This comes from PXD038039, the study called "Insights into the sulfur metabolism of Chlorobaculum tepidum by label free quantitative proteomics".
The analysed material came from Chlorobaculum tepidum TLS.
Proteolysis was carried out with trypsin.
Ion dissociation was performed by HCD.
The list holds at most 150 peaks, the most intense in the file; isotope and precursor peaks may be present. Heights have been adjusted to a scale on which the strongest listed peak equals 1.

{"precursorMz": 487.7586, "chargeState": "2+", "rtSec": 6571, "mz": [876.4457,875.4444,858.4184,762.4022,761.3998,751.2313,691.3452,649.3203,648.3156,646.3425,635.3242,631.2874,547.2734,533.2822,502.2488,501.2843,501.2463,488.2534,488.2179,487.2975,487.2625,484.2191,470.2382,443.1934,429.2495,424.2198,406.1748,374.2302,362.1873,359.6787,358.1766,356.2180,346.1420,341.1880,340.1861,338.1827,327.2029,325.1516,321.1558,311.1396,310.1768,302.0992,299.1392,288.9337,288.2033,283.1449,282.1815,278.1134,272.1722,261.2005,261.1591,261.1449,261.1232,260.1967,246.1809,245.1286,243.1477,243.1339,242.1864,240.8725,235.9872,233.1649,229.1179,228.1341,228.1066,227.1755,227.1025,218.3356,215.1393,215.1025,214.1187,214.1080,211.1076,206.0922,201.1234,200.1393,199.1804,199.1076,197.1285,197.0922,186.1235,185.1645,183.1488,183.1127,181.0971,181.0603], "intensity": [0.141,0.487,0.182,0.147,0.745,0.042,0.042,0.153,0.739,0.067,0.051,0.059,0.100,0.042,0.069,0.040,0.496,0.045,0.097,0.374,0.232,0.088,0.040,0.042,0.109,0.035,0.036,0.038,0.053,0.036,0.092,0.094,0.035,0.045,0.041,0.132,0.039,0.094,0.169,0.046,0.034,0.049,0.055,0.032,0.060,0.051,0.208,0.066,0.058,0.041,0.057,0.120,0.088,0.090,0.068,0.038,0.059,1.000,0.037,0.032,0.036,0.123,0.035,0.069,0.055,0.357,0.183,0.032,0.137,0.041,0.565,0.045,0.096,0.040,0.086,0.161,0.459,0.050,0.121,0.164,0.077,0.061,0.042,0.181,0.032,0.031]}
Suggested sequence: VNLFYYR, probability 99%
PTMs: none
Chemical formula: C48H67N11O11
Calculated monoisotopic mass: 973.5022 Da
Explained intensity: 45%
Bonds covered: 5 of 6
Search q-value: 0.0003
Observed mass: 973.503 Da
Residues the ladder does not order: Y6-R7
Peak labels: y2+ = 338.1827; y3+ = 501.2463; y4+ = 648.3156; y5+ = 761.3998; y6+ = 875.4444; b2+ = 214.1187; b3+ = 327.2029; y2-NH3+ = 321.1558; y3-NH3+ = 484.2191; y4-NH3+ = 631.2874; y6-NH3+ = 858.4184; b2-NH3+ = 197.0922; b3-NH3+ = 310.1768; a2+ = 186.1235; NL-CO internal = 200.1393; NL internal = 228.1341; LF-CO internal = 233.1649; LF internal = 261.1591; FY-CO internal = 283.1449; FY internal = 311.1396; y3+ M+1 = 502.2488; y4+ M+1 = 649.3203; y5+ M+1 = 762.4022; y6+ M+1 = 876.4457